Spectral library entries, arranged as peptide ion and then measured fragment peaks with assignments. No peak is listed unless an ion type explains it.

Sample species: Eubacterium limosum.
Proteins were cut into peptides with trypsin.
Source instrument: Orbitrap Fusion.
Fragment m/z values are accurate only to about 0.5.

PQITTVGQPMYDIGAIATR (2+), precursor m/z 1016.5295
[
(339.2 4) = b3+
(422.4 7) = b4-H2O+
(440.2 4) = b4+
(588.4 7) = y6+
(622.4 13) = b6-H2O+
(640.4 7) = b6+
(701.5 11) = y7+
(807.6 11) = b8-H2O+
(816.5 7) = y8+
(825.5 17) = b8+
(904.6 5) = b9-H2O+
(1207.7 100) = y11+
(1208.7 32) = y11+ isotope
(1216.8 4) = b11+
(1331.8 5) = b12+
(1332.7 4) = b12+ isotope
(1335.8 10) = y12+
(1336.7 6) = y12+ isotope
(1392.8 74) = y13+
(1393.8 25) = y13+ isotope
(1444.8 4) = b13+
(1491.8 13) = y14+
(1492.8 5) = y14+ isotope
(1592.9 9) = y15+
(1685.9 5) = b16+
(1686.9 4) = b16+ isotope
(1694.0 10) = y16+
(1694.9 5) = y16+ isotope
(1807.1 4) = y17+
]
Assignment confidence: 99%

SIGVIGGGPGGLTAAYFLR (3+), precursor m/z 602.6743
[
(288.2 8) = y2+
(357.3 11) = b4+
(370.9 8) = y6++
(421.5 31) = y7++
(435.3 16) = y3+
(525.1 9) = b13-H2O++
(533.9 34) = b13++
(560.6 100) = b14-H2O++
(569.4 26) = b14++
(596.9 60) = precursor-H2O+++
(598.4 36) = y4+
(599.4 15) = y4+ isotope
(669.5 48) = y5+
(670.4 22) = y5+ isotope
(686.6 33) = b16++
(725.6 23) = y15++
(740.5 14) = y6+
(816.5 10) = b18++
(841.5 12) = y7+
(852.6 9) = b11+
(965.5 12) = b12+
]
Assignment confidence: 90%